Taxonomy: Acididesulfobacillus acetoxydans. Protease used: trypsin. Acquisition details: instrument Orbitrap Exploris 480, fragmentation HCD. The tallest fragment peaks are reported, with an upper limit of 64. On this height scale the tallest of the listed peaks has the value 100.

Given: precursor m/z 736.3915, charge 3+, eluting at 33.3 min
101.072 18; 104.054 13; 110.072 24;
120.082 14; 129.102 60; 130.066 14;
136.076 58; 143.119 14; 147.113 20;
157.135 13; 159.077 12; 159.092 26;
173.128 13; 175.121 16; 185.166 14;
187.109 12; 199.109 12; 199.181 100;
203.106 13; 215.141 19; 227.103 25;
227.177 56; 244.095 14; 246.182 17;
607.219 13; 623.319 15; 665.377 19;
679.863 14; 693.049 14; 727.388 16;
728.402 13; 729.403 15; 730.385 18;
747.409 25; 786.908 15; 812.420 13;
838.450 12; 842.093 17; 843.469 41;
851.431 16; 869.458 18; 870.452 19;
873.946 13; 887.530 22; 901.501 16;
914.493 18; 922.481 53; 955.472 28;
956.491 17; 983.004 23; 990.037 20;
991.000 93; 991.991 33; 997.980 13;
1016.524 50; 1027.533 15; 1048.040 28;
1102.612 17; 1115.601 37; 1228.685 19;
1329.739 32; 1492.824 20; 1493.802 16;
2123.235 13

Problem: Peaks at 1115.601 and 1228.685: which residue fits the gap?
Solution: Delta = 113.084; match: leucine or isoleucine (L/I) (residue mass 113.084).

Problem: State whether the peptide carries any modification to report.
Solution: No, there is none to report.

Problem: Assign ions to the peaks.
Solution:
a2	199.181
y18^2	991.000
y1-18	129.102
imm(Y)	136.076
b2	227.177
y9	1016.524
y10	1115.601
y12	1329.739
y17^2	955.472
y1	147.113
y13	1492.824
y11	1228.685
internal TL	215.141
y12^2	665.377
y15^2	869.458
p-18^3	730.385
y2	246.182
y8	901.501
internal AGD	244.095
imm(M)	104.054
y14^2	812.420

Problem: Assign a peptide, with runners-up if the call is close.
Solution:
1. ILAGDNMYTLVDEARLGEVK - 0.99

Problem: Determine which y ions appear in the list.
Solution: y1, y2, y8, y9, y10, y11, y12, y13, y14, y15, y17 and y18.

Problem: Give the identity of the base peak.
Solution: m/z 199.181 is a2: the first 2 residues (IL), charge 1+, minus CO.

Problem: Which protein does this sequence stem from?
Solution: H(+)/Cl(-) exchange transporter ClcA (DEACI_0494, A0A8S0X381), residues 503 to 522.